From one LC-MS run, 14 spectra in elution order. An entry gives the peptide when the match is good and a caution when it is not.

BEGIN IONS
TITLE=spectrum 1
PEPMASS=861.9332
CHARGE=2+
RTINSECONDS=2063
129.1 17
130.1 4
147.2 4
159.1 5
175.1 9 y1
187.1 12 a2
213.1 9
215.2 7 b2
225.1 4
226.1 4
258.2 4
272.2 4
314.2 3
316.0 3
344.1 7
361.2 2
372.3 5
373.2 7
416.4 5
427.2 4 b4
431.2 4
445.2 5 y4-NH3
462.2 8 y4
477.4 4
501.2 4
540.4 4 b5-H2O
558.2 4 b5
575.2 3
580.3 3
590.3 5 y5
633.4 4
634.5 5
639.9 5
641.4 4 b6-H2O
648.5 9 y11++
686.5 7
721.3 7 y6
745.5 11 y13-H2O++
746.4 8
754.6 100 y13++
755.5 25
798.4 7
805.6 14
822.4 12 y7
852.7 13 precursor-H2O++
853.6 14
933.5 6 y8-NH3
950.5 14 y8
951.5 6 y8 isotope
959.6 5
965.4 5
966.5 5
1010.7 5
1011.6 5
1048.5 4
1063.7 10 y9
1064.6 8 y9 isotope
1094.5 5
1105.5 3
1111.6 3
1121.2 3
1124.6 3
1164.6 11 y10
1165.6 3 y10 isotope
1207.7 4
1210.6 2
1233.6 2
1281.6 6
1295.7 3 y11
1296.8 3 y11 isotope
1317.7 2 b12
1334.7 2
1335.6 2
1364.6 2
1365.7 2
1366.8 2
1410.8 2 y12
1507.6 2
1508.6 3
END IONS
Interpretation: ITPDMTLQTMKGTER at M+1
Probability: 0.99
Source protein: E3 SUMO-protein ligase RanBP2 (Ranbp2, Q9ERU9) | Observed mass: 1721.852 Da (M+1 peak)

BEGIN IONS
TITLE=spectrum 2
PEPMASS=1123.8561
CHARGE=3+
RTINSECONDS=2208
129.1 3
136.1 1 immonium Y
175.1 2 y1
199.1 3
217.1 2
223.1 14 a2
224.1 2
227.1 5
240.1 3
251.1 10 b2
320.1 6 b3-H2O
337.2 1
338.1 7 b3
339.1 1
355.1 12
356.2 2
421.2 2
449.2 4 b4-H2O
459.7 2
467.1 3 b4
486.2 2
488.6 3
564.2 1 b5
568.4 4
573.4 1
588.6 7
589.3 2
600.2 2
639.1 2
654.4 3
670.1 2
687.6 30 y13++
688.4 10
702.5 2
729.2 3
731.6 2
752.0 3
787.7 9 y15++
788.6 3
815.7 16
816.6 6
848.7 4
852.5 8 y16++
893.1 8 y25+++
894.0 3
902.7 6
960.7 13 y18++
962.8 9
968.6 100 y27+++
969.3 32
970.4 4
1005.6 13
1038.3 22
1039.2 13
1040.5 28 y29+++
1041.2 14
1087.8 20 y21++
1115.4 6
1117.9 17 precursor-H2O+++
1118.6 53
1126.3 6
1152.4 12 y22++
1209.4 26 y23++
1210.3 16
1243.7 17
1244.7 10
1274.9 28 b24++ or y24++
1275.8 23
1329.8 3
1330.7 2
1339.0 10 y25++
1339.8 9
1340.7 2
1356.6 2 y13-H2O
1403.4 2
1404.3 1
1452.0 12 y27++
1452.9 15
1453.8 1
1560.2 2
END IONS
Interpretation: SYSEPEKMNEVGVSEEAEPTPCGPPRPAQ[+0.9840]PR
Probability: 0.15
Alternative assignments: SYSEPEKMNEVGVSEEAEPTPCGPPRPAQPR at M+1, 0.10
Observed mass: 3368.546 Da

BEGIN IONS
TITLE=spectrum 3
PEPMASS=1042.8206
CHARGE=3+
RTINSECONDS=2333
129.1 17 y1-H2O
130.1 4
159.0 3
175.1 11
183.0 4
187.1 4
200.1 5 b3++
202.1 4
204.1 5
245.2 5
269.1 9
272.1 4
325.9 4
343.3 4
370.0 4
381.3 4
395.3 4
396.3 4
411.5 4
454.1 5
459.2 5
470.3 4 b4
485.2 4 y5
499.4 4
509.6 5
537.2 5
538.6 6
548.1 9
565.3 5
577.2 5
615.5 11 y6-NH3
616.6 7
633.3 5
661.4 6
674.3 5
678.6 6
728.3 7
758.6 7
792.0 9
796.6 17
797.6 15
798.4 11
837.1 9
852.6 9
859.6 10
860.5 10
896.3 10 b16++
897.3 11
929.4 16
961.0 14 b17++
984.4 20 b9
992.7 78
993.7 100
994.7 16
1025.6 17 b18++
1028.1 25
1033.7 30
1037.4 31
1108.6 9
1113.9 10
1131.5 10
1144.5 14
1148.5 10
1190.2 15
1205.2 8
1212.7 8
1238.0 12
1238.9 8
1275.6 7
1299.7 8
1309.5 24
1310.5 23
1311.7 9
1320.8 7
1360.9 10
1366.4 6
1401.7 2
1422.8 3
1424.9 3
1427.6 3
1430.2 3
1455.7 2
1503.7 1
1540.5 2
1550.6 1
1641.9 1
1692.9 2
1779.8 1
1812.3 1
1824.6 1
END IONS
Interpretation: QNRADKSALGPEDFM[+15.9949]DEEDLSEFGIAPK at M+1
Probability: 0.30
Observed mass: 3125.440 Da (M+1 peak)

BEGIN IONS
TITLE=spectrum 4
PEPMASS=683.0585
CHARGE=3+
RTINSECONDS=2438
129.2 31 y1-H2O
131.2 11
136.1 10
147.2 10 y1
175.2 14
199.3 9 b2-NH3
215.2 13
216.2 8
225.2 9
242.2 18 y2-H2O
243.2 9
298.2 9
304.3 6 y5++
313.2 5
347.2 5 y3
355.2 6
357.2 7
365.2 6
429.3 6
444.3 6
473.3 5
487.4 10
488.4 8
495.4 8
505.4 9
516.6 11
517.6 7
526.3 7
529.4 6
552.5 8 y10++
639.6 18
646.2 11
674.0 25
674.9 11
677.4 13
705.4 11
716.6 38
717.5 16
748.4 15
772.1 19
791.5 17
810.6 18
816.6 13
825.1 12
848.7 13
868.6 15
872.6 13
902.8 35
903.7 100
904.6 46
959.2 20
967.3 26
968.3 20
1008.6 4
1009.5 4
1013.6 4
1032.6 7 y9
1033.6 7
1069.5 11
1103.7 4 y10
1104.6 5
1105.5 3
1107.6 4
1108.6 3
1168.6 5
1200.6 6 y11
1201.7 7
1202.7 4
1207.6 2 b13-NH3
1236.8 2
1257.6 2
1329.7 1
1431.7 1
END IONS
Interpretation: KSGSATVSKPAPLNTFLSIK at M+1
Probability: 0.55
Observed mass: 2046.154 Da (M+1 peak)

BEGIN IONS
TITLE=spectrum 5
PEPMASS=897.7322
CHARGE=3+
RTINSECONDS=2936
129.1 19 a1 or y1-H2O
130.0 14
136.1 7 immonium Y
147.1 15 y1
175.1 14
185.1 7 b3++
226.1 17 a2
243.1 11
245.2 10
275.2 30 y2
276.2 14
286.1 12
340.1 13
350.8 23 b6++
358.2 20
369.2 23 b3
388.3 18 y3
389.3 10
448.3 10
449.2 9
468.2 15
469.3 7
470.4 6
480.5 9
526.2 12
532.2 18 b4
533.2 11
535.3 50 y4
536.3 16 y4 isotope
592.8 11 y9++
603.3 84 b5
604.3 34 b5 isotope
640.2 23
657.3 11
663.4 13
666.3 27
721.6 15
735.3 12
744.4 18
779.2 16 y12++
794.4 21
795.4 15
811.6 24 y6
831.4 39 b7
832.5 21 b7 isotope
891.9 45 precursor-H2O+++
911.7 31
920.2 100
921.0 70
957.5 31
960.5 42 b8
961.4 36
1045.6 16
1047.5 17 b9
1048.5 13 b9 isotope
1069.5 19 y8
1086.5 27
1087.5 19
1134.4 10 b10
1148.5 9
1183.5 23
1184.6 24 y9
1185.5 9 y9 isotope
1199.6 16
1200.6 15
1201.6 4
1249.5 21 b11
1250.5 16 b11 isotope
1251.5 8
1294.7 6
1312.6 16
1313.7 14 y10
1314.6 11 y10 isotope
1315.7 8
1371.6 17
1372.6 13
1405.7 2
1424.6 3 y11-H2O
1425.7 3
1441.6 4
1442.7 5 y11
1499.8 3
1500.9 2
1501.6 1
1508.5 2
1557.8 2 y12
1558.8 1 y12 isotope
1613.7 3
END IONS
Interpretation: RPDYAPMESSDEEDEEFQ[+0.9840]FIKK
Probability: 0.70
Observed mass: 2690.175 Da

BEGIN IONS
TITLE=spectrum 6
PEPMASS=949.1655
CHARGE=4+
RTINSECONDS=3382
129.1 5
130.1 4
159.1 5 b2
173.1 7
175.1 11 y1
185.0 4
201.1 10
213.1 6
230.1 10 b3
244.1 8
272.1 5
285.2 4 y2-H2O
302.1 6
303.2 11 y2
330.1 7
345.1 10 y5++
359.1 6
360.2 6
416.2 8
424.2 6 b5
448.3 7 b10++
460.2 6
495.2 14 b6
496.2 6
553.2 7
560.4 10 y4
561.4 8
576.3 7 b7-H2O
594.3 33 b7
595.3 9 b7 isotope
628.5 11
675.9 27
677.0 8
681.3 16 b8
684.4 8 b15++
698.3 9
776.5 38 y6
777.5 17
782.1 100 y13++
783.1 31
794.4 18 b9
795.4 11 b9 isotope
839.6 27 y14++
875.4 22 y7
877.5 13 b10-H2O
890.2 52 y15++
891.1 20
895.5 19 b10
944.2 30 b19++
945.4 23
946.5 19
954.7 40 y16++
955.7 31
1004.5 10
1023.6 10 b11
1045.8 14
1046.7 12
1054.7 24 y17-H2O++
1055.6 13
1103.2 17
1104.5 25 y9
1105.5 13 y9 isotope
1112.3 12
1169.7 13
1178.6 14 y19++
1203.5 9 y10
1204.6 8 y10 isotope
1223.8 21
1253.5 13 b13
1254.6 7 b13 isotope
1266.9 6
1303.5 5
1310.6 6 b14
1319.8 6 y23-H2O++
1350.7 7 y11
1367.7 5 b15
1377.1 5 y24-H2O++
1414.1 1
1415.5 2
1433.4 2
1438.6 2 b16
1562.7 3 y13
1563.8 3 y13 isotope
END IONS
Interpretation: ASAGHAVSITQDDGGADDW[+31.9898]ETDPDFVNDVSEKEQR
Probability: 0.85
Source protein: Src substrate cortactin (Cttn, Q60598) | Observed mass: 3792.633 Da

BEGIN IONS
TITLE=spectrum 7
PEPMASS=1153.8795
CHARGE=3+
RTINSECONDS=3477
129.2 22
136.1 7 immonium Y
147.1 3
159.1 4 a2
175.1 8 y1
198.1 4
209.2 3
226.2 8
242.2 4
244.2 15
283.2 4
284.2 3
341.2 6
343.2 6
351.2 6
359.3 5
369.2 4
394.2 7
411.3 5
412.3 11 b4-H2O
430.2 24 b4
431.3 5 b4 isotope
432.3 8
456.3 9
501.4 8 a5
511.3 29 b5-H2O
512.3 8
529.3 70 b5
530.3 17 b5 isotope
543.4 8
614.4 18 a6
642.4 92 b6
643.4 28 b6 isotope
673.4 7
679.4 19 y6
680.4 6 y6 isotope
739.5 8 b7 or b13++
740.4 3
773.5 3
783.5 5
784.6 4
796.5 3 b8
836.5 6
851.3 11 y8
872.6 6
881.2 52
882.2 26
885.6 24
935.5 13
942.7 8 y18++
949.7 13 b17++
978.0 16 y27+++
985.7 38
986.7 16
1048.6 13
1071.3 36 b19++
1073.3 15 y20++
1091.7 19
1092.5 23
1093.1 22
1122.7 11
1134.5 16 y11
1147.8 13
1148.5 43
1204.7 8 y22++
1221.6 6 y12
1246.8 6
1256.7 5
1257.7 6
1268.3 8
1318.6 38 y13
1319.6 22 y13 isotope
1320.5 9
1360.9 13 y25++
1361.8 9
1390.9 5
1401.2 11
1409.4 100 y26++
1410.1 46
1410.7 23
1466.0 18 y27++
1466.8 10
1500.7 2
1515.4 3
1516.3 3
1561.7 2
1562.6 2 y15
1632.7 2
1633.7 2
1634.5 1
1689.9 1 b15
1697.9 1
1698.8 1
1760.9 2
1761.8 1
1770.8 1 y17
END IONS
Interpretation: ADDKVLPGQQYVYVLHAN[+0.9840]EPSPGEGDSNCVTR
Probability: 0.75
Alternative assignments: ADDKVLPGQQYVYVLHANEPSPGEGDSNCVTR at M+1, 0.10
Deamidation and a 13C precursor both add about 1 Da.
Source protein: Ceruloplasmin (Cp, Q61147) | Observed mass: 3458.617 Da

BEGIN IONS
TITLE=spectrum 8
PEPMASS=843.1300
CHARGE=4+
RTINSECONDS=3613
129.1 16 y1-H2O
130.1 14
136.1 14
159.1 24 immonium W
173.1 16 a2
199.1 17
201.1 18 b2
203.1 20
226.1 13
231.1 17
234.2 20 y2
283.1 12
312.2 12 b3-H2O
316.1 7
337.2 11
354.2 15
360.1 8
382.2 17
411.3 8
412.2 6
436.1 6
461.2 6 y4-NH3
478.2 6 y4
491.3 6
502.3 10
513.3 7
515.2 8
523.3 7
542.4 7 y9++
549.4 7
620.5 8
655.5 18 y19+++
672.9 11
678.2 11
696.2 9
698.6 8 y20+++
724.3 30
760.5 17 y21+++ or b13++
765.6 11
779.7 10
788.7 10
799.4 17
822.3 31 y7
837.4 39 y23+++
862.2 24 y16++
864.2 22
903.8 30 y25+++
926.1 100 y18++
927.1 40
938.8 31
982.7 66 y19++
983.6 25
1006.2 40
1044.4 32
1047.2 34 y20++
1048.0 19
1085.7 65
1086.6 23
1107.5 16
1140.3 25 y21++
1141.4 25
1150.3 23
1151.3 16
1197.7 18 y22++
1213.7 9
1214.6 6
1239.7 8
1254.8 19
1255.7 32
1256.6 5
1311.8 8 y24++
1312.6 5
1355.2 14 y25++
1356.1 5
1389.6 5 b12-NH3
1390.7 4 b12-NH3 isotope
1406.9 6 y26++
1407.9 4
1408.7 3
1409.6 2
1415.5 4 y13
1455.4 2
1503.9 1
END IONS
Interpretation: LSENNCSLDDWEIGAGHLSSSAFNSEKN[+0.9840]ESK
Probability: 0.95
Source protein: LIM domain and actin-binding protein 1 (Lima1, Q9ERG0) | Observed mass: 3368.491 Da

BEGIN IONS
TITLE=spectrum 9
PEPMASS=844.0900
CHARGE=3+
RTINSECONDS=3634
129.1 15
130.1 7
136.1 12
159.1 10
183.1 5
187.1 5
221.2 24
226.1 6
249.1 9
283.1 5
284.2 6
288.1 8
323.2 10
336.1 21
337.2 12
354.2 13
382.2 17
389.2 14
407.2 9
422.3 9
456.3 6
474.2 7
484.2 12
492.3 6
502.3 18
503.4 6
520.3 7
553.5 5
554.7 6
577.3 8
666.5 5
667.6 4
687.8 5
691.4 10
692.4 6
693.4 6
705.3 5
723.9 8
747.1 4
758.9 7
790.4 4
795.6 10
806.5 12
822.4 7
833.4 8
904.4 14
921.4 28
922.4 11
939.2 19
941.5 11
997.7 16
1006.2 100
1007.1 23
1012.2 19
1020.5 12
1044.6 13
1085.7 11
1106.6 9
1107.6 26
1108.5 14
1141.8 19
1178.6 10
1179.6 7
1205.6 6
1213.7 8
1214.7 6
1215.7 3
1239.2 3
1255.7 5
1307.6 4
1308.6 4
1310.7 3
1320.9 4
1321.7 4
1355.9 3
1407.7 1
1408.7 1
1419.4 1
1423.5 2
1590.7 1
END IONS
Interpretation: no confident match
Observed mass: 2529.248 Da

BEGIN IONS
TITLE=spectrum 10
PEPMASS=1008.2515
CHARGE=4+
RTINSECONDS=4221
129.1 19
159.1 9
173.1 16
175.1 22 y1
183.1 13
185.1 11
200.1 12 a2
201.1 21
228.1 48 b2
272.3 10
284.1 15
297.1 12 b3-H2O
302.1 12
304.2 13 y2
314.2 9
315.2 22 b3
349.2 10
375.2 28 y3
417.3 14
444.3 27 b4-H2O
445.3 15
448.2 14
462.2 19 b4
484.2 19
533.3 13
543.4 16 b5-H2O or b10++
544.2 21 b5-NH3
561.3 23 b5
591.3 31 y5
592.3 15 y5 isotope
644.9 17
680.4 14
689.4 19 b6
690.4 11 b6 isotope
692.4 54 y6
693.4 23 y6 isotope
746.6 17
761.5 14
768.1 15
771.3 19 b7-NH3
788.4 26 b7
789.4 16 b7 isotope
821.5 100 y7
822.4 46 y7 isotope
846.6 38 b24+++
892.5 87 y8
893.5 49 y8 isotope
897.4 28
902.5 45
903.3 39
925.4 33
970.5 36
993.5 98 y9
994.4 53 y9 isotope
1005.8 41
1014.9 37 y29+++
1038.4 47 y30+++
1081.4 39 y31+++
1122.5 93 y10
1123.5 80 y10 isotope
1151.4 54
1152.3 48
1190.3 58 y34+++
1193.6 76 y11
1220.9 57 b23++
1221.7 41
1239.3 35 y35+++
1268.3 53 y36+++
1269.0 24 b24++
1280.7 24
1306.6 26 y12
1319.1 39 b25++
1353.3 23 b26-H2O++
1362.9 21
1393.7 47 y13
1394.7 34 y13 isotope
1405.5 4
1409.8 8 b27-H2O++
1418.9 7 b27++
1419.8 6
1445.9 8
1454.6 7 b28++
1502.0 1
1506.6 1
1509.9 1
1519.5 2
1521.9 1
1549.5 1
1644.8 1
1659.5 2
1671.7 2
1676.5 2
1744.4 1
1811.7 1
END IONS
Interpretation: LNSFVQVEAPEQKGTEAKPGQSNPVSIAETAETCIAER at M+1
Probability: 0.40
Alternative assignments: LNSFVQVEAPEQKGTEAKPGQSN[+0.9840]PVSIAETAETCIAER, 0.20; LNSFVQVEAPEQKGTEAKPGQ[+0.9840]SNPVSIAETAETCIAER, 0.15; LNSFVQVEAPEQ[+0.9840]KGTEAKPGQSNPVSIAETAETCIAER, 0.05
Source protein: Adenomatous polyposis coli protein (Apc, Q61315) | Observed mass: 4028.977 Da (M+1 peak)

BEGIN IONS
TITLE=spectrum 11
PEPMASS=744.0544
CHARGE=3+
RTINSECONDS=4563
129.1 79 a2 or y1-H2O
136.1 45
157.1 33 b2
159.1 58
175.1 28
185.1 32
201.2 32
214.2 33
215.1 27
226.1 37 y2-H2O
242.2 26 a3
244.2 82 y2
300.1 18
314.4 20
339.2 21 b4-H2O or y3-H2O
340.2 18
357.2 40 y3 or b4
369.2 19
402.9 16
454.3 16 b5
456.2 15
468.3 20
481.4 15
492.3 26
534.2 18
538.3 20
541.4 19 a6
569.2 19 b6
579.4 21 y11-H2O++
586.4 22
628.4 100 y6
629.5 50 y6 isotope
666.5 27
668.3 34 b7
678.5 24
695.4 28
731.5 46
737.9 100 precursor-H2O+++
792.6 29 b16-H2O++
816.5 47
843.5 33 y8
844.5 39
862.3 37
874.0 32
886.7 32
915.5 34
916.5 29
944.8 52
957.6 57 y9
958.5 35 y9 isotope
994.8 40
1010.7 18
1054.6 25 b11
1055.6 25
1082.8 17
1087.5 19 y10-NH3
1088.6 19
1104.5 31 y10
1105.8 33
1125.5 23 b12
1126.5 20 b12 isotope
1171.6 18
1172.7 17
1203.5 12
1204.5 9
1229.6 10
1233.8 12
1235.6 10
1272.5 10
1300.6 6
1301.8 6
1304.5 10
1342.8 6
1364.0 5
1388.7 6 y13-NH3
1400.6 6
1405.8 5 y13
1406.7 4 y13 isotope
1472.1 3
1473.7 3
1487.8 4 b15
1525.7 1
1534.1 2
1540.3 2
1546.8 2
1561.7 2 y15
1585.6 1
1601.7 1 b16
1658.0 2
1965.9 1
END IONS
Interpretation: VGLSPDVGVTEAFNTNPSSLPK at M+1
Probability: 0.99
Source protein: Ubiquitin carboxyl-terminal hydrolase 53 (Usp53, P15975) | Observed mass: 2229.141 Da (M+1 peak)

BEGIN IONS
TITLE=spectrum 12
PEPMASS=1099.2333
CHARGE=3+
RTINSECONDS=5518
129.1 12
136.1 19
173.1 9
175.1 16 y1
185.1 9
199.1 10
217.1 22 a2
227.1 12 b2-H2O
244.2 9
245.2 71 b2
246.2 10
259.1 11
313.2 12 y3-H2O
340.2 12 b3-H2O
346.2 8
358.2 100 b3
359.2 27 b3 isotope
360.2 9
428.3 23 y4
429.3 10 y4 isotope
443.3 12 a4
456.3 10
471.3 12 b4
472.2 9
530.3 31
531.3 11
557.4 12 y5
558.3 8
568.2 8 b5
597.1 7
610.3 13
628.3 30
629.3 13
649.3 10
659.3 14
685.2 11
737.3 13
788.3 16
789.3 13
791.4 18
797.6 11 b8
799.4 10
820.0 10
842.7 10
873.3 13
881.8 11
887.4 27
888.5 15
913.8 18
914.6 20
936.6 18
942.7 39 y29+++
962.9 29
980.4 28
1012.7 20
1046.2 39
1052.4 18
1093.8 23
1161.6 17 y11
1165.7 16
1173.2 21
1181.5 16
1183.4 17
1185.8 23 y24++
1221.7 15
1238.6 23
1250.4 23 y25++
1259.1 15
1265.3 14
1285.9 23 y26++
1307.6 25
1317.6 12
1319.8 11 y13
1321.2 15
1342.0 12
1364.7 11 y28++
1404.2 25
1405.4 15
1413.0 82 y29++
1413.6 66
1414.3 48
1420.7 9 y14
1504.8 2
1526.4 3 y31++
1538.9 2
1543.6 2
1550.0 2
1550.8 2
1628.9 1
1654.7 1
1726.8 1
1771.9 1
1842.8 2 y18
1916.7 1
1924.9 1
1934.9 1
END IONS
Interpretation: MLLLPSAAEGQGTAITHALTSASSVCQ[+0.9840]VEPVGR
Probability: 0.80
Observed mass: 3294.678 Da

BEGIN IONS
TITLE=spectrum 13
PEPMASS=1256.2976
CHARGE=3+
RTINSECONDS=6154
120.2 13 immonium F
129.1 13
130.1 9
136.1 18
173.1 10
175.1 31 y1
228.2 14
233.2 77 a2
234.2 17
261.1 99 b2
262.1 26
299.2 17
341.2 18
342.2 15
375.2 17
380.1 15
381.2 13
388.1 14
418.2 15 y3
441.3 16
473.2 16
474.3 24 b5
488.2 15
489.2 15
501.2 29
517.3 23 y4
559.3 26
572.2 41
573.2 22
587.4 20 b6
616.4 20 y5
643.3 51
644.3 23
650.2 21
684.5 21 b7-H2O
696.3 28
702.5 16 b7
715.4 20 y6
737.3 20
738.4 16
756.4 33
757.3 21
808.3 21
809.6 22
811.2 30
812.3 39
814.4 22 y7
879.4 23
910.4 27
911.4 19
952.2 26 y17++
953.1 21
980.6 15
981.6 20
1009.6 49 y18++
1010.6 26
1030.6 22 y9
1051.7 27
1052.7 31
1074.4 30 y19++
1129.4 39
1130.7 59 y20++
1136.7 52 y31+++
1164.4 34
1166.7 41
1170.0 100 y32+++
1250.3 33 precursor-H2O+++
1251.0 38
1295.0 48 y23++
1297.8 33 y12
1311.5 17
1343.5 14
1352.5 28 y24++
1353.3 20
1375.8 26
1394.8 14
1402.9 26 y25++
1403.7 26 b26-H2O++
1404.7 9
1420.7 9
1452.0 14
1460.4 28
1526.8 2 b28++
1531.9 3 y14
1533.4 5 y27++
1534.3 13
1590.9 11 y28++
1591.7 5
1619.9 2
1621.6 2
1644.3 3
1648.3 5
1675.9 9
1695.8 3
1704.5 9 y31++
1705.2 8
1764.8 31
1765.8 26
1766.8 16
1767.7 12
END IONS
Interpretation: LFVGGLN[+0.9840]FNTDEQALEDHFSSFGPISEVVVVKDR
Probability: 0.50
Alternative assignments: LFVGGLNFNTDEQ[+0.9840]ALEDHFSSFGPISEVVVVKDR, 0.15; LFVGGLNFN[+0.9840]TDEQALEDHFSSFGPISEVVVVKDR, 0.10
These differ only in where the modification sits.
Observed mass: 3765.871 Da

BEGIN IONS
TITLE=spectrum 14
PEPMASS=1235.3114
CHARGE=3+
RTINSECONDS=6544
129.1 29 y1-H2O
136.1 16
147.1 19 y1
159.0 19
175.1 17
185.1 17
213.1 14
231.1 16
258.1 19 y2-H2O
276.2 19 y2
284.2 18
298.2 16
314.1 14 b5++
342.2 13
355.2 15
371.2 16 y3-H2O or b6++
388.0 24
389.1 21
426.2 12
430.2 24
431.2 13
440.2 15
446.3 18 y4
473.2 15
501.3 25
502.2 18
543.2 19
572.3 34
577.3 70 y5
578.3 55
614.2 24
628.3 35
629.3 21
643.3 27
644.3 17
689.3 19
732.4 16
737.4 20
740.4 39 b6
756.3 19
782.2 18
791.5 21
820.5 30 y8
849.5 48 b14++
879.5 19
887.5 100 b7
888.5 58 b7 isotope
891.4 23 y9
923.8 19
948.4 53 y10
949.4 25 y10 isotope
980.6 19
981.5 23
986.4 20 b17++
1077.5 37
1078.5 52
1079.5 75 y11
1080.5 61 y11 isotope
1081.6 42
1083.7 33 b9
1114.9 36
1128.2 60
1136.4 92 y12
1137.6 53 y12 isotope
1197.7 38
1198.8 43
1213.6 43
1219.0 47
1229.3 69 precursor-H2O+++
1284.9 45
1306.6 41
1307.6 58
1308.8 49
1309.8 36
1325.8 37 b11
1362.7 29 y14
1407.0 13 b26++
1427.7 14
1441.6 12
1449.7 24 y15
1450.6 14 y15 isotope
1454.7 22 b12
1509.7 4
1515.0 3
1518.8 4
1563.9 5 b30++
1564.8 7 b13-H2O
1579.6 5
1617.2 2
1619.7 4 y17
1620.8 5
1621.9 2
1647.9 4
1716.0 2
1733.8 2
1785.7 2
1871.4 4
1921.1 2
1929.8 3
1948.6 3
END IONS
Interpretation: VERLELFPVELEKDSEGLGISIIGMGAGADMGLEK at M+1
Probability: 0.99
Source protein: Neurabin-2 (Ppp1r9b, Q6R891) | Observed mass: 3702.912 Da (M+1 peak)

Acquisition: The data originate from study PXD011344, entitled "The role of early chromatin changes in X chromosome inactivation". Organism(s): Mus musculus. Sample conditions: strain: TX1072 female embryonic stem cell line or derived clone; material: embryonic stem cell nuclear extract; extract: anti-FLAG immunoprecipitation, on-bead digest. The protease here was trypsin. Instrument: Orbitrap Fusion; fragmentation: HCD. Fragment masses are of low resolution, good to about 0.5 m/z.